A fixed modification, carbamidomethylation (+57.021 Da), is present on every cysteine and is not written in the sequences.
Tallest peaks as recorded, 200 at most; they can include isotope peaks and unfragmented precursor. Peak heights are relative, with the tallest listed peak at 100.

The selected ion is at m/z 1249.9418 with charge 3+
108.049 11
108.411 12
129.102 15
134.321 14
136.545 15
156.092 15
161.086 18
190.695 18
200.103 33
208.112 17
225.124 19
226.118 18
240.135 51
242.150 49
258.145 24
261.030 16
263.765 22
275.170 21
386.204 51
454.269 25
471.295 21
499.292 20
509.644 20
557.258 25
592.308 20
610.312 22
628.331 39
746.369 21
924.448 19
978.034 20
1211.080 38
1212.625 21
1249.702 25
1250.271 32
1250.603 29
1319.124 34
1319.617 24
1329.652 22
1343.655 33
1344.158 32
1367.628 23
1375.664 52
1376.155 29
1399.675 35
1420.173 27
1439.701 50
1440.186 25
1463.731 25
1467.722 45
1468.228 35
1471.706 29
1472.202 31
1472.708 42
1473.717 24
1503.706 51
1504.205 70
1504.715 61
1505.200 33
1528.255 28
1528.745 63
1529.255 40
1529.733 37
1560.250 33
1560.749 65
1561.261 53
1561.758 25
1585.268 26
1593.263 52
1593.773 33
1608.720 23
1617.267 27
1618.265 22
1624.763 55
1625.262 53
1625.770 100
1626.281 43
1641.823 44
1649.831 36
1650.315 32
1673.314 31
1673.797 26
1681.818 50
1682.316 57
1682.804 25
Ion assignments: none made
Possible peptides: unknown
Observed mass: 3746.804 Da

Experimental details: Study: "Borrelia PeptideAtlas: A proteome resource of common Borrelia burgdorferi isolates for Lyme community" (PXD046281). This one is from Borreliella burgdorferi. Recorded for this sample: run type: fraction series; strain: B31-5A4; extract: total proteome, high pH reversed-phase fractionation; fraction: fraction 9.